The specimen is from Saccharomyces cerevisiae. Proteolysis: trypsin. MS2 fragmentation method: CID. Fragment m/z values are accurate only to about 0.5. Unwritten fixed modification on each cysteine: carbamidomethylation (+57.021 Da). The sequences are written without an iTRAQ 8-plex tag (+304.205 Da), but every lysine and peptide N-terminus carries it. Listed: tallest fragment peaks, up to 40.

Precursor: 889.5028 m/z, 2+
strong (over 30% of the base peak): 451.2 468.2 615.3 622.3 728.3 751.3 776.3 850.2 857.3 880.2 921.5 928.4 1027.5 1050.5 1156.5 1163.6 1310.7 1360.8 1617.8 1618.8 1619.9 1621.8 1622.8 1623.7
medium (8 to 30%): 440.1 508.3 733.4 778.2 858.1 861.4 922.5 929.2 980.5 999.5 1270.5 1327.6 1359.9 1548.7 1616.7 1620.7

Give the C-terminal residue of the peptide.
Lysine (K)

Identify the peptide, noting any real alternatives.
#1 YFIEAVENGK | 99%

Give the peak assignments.
1310.7 [y(9)]; 857.3 [b(4)]; 1027.5 [b(6)]; 751.3 [y(4)]; 928.4 [b(5)]; 1050.5 [y(7)]; 728.3 [b(3)]; 1156.5 [b(7)]; 921.5 [y(6)]; 1163.6 [y(8)]; 880.2 [parent-H2O(2+)]; 622.3 [y(3)]; 615.3 [b(2)]; 468.2 [b(1)]; 451.2 [y(1)]; 1270.5 [b(8)]; 1327.6 [b(9)]; 858.1 [b(4) M+1]; 440.1 [a(1)]; 508.3 [y(2)]; 733.4 [y(4)-H2O]; 999.5 [a(6)]; 922.5 [y(6) M+1]